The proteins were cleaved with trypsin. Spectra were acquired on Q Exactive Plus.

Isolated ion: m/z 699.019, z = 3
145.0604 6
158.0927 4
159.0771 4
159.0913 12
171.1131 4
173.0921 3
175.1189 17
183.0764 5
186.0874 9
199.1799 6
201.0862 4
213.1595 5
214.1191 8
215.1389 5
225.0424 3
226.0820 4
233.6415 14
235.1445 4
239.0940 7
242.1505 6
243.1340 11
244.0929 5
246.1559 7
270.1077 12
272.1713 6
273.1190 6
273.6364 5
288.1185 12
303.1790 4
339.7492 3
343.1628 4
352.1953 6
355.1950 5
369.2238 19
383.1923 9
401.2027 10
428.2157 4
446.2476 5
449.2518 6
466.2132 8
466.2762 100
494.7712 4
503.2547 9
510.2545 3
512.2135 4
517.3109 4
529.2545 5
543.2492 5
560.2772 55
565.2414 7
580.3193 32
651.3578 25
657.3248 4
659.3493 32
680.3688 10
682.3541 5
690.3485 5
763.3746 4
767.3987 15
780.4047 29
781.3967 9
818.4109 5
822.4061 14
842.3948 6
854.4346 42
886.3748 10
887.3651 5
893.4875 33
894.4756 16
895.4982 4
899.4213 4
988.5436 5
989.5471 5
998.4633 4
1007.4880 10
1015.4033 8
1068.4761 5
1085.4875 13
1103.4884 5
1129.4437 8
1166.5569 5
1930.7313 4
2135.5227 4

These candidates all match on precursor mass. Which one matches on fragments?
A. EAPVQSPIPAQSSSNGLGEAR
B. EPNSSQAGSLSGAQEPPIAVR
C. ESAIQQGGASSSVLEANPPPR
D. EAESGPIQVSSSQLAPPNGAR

Final answer: C, ESAIQQGGASSSVLEANPPPR.

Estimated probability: 0.98
Assignments: y4 (466.2762), y8 (893.4875), y5 (580.3193), y7 (780.4047), y6 (651.3578), y3 (369.2238), y1 (175.1189), y4++ (233.6415), b12-H2O (1085.4875), b3-H2O (270.1077), b3 (288.1185), internal-LE (243.1340), b4 (401.2027), b4-H2O (383.1923), internal-QG (186.0874), b9 (842.3948), y3-NH3 (352.1953), y2 (272.1713), y4-NH3 (449.2518), internal-IQ (242.1505), internal-GGAS (273.1190), internal-EA-H2O (183.0764), b12 (1103.4884), b5 (529.2545), internal-VL (213.1595), y14-H2O++ (682.3541), internal-LE-CO (215.1389), internal-SA (159.0771), y7-NH3 (763.3746), internal-EA (201.0862), internal-LEAN (428.2157), b6 (657.3248), y1-NH3 (158.0927), internal-EA-CO (173.0921)
Probably co-isolated: M(ox)LHQSSDAENISSYTLQR, 3+, precursor 699.33. Ions: y2 (303.1790), y4 (517.3109), y5 (680.3688), y6 (767.3987), y7 (854.4346), b8 (886.3748)